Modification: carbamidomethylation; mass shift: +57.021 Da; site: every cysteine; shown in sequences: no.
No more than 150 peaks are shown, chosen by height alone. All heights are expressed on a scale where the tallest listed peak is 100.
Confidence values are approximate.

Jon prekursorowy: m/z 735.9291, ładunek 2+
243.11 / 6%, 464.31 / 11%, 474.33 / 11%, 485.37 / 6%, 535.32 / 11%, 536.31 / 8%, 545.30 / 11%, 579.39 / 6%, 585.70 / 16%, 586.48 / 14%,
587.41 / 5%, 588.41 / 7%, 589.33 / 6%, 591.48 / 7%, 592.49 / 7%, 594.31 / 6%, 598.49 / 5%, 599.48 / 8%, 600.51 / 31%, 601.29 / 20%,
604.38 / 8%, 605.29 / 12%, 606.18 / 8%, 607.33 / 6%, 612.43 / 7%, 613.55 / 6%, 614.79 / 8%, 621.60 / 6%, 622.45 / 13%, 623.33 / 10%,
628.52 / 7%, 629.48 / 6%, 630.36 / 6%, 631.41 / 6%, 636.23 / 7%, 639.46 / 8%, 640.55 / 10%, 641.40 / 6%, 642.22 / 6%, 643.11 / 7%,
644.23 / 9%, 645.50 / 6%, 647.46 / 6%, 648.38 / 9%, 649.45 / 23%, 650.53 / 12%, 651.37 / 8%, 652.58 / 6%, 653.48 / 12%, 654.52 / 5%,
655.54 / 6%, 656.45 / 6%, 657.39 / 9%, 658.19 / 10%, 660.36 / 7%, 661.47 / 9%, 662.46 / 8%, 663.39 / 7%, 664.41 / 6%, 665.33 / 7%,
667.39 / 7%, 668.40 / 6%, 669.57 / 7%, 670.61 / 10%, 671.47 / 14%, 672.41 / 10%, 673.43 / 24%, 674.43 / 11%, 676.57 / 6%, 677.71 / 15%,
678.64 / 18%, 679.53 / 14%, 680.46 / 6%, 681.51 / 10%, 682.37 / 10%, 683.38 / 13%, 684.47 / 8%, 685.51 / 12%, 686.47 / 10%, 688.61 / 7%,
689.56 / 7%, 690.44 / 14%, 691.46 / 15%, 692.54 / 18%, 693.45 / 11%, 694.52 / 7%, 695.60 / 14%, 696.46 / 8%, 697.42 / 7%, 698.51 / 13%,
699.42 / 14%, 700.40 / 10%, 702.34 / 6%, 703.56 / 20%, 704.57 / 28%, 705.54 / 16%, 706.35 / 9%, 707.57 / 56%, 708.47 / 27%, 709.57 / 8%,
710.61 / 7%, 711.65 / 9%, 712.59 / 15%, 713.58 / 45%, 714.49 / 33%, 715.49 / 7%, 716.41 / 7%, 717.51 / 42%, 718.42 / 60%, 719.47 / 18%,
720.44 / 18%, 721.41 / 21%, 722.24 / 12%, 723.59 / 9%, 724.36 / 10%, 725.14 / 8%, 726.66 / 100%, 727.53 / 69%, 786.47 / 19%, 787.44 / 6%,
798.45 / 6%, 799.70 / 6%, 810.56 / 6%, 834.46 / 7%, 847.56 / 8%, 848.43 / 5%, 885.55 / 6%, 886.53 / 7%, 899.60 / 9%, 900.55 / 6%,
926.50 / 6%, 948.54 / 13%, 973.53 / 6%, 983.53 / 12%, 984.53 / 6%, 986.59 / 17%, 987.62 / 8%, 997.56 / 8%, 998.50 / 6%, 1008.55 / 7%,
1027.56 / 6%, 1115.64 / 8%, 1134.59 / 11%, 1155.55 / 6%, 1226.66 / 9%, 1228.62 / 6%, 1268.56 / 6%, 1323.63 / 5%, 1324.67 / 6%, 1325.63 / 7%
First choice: ELLESLLQADIVK
Confidence in the match: 99%
Mods: none
Calculated mass: 1469.8341 Da
Precursor mass error: +6.5 ppm
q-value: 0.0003
Stretches of unproven order: D10-K13
Fragment ions: 726.66 precursor-H2O^2, 673.43 y(6), 786.47 y(7), 986.59 y(9), 671.47 y(12)^2, 685.51 b(6), 545.30 y(5), 474.33 y(4), 674.43 y(6) 13C, 899.60 y(8), 1115.64 y(10), 987.62 y(9) 13C, 997.56 b(9), 667.39 b(6)-H2O, 656.45 y(6)-NH3, 926.50 b(8), 798.45 b(7), 787.44 y(7) 13C, 900.55 y(8) 13C, 243.11 b(2)

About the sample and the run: The instrument in this experiment was Orbitrap Fusion ETD; ions were fragmented by CID. The fragment scans are low resolution (about ±0.5 m/z). Sample: chemically synthesised peptides.